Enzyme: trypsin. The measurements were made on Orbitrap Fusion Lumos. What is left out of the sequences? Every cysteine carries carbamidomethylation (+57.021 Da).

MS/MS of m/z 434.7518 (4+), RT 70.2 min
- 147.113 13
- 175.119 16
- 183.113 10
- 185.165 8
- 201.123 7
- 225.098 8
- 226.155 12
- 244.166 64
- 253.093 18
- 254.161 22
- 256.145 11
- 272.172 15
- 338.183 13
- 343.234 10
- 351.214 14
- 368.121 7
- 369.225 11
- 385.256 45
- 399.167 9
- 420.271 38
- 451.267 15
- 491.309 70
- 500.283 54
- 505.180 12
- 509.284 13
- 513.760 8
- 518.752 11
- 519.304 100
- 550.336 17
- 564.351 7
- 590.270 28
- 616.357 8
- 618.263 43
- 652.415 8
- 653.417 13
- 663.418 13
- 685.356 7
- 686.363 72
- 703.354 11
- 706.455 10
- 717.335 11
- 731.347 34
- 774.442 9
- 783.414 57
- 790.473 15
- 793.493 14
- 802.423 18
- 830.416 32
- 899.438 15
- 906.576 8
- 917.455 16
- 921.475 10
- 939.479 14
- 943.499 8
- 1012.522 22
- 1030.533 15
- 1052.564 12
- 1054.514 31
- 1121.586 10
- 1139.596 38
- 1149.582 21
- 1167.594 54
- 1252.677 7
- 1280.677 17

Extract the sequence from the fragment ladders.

The precursor m/z of 434.7518 at charge 4+ translates to a neutral mass of 1734.978 Da.

The y ions, taken from the C-terminus, build up from water plus a proton (19.018):
y1 147.113: +128.095 = K
y2 244.166: +97.053 = P
y3 343.234: +99.068 = V
y 706.455: +363.221 = an unread stretch
y 793.493: +87.038 = S
y 906.576: +113.083 = L/I
Going from the last y ion to the whole peptide (MH+): 829.41 = an unread stretch

Reading the b ions from the N-terminus, with a proton (1.007) as the start:
b 618.263: +617.256 = an unread stretch
b 731.347: +113.084 = L/I
b 830.416: +99.069 = V
b 943.499: +113.083 = L/I
b 1030.533: +87.034 = S
b 1167.594: +137.061 = H
b 1280.677: +113.083 = L/I

From b 1280.677, y 343.234 and the neutral mass: 113.08 = L/I

Result: [617.256 Da]LVLSHLLVPK, incomplete where a mass is shown. Leu and Ile weigh the same, so both are written L.

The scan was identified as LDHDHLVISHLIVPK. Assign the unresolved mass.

- LDHDH: calculated 617.256, observed 617.256
The whole peptide comes to 1734.978 Da, against 1734.978 measured.

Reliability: 0.99
Ion assignments: 147.113 y_1, 201.123 a_2, 226.155 y_2-H2O, 244.166 y_2, 338.183 a_3, 343.234 y_3, 368.121 internal DHD, 451.267 internal ISHL, 505.180 internal DHDH, 590.270 a_5, 618.263 b_5, 703.354 a_6, 706.455 y_6, 731.347 b_6, 793.493 y_7, 802.423 a_7, 830.416 b_7, 906.576 y_8, 943.499 b_8, 1012.522 b_9-H2O, 1030.533 b_9, 1139.596 a_10, 1149.582 b_10-H2O, 1167.594 b_10, 1252.677 a_11, 1280.677 b_11